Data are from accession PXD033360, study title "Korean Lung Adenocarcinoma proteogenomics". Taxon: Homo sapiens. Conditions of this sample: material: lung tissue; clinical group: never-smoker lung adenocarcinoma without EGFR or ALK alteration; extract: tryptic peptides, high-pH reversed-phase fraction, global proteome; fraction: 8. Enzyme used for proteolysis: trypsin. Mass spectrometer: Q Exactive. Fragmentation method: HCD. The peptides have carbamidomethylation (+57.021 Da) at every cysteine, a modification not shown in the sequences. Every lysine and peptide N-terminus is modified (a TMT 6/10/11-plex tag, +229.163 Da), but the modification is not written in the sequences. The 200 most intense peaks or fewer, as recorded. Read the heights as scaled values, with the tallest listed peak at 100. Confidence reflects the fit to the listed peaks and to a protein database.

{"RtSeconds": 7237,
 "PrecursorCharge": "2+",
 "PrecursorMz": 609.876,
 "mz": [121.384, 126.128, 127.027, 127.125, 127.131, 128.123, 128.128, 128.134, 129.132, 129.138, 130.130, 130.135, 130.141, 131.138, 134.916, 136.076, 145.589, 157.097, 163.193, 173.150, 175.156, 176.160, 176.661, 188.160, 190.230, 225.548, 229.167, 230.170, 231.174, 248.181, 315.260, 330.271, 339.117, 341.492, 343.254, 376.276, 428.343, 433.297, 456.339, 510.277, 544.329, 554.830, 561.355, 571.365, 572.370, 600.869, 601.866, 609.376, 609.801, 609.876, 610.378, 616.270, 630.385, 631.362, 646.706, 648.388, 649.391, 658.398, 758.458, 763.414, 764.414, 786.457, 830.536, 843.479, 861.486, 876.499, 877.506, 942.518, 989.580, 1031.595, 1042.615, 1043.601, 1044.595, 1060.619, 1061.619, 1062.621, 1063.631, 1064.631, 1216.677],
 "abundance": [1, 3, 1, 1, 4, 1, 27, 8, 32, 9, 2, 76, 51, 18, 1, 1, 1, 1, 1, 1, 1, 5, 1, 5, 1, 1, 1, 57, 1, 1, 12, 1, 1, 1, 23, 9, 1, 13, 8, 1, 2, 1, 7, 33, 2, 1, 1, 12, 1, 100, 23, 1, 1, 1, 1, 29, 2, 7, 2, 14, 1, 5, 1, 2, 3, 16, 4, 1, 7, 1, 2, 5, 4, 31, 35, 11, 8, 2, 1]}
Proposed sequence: ILDSQGK
Estimated probability: 95%
Calculated mass: 1217.7385 Da
Annotation:
  609.876 precursor++
  130.135 reporter
  230.170 intact tag
  130.141 reporter
  571.365 b(3)+
  129.132 reporter
  648.388 y(4)+
  128.128 reporter
  343.254 b(1)+
  610.378 precursor++ isotope
  131.138 reporter
  876.499 y(6)+
  763.414 y(5)+
  433.297 y(2)+
  315.260 a(1)+
  376.276 y(1)+
  129.138 reporter
  456.339 b(2)+
  128.134 reporter
  561.355 y(3)+
  658.398 b(4)+
  786.457 b(5)+
  127.131 reporter
  877.506 y(6)+ isotope
  126.128 reporter
  130.130 reporter
  649.391 y(4)+ isotope
  544.329 y(3)-NH3+
  843.479 b(6)+
  572.370 b(3)+ isotope
  758.458 a(5)+
  764.414 y(5)+ isotope
  428.343 a(2)+
  600.869 precursor-H2O++
  631.362 y(4)-NH3+
  127.125 reporter
  231.174 intact tag isotope
  128.123 reporter